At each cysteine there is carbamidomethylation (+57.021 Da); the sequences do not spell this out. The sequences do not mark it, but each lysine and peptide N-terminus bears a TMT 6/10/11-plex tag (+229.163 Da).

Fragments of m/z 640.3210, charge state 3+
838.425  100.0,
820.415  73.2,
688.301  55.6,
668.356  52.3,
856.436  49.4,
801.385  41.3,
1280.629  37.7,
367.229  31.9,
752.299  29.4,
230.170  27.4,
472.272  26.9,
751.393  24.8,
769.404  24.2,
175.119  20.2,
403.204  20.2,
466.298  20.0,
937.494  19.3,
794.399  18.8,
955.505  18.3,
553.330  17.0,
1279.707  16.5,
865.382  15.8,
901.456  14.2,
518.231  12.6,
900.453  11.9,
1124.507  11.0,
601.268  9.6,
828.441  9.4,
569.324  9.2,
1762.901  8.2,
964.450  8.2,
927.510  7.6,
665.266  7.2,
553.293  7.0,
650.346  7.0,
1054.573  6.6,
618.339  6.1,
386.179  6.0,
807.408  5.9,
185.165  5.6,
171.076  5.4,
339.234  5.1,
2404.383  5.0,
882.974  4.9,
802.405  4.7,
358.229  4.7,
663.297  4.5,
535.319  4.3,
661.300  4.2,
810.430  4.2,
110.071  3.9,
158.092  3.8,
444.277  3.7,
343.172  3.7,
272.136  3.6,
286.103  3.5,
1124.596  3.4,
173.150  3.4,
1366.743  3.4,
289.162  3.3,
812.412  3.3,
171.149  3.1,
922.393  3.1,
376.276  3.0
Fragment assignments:
110.071 H immonium
158.092 y_1-NH3
175.119 y_1
230.170 whole tag
272.136 y_2-NH3
289.162 y_2
339.234 a_1
367.229 b_1
386.179 y_3-NH3
403.204 y_3
466.298 b_2
518.231 y_4
535.319 b_3-H2O
553.330 b_3
601.268 y_5-CH4SO
650.346 b_4-H2O
665.266 y_5
668.356 b_4
688.301 y_6-CH4SO
751.393 b_5-H2O
752.299 y_6
769.404 b_5
801.385 y_7-CH4SO
828.441 a_6
838.425 b_6-H2O
856.436 b_6
865.382 y_7
900.453 y_8-CH4SO
927.510 a_7
937.494 b_7-H2O
955.505 b_7
964.450 y_8
1054.573 b_8
Best hit: HVSDTSVVLSM[+15.9949]DNNR
Posterior probability: 99%
Modified residues: oxidation on M11; Chemical formula: C75[13C]4H132N23[15N]O29S; Calculated mass: 1917.9417 Da; Mass error: -0.3 ppm; Explained intensity: 68%; Bond coverage: 14 of 14; Measured neutral mass: 1917.941 Da; Cleavage: one end was not made by the enzyme; Order taken from the database: none

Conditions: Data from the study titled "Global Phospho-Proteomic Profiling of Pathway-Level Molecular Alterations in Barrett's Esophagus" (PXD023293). This sample is of Homo sapiens origin. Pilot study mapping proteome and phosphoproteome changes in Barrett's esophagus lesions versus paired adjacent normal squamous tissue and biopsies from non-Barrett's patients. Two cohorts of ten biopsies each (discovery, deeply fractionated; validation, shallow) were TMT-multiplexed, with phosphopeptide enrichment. Experimental condition: material: esophageal biopsy; multiplexed: Barrett's esophagus, paired adjacent normal and non-Barrett's control biopsies. Protein cleavage by trypsin. Data acquired on Q Exactive HF-X. These are deconvoluted peaks, so an ion of higher charge, the precursor included, can appear at its 1+ m/z.